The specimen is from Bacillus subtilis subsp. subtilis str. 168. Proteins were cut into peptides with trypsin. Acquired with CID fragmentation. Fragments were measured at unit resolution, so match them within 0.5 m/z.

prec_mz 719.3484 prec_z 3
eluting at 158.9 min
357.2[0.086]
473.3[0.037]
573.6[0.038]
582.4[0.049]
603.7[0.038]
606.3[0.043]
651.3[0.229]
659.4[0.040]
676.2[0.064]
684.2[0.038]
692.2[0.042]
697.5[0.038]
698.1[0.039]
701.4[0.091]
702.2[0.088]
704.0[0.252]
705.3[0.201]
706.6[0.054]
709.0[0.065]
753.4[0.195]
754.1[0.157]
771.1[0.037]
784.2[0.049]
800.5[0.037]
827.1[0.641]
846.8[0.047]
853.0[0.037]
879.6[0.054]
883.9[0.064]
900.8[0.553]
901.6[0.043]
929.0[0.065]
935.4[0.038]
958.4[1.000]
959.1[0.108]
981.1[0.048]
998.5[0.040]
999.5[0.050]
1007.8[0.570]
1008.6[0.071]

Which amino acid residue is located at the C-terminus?
Lysine, written K.

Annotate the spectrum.
357.2 -> b3 | 473.3 -> y7++ | 606.3 -> b10++ | 651.3 -> b5 | 697.5 -> y5-NH3 | 704.0 -> y11++ | 753.4 -> y12++ | 827.1 -> y13++ | 900.8 -> y14++ | 958.4 -> y15++ | 1007.8 -> y16++

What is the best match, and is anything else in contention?
[Carbamyl]-VVDFFVNFAEAC[Carbamidomethyl]FTRYK
How sure: 0.85
Competing matches: none in contention

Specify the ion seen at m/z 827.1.
Ion y13++ is the peak at m/z 827.1: the last 13 residues (FVNFAEACFTRYK), charge 2+.

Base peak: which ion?
Ion y15++ is the peak at m/z 958.4: the last 15 residues (DFFVNFAEACFTRYK), charge 2+.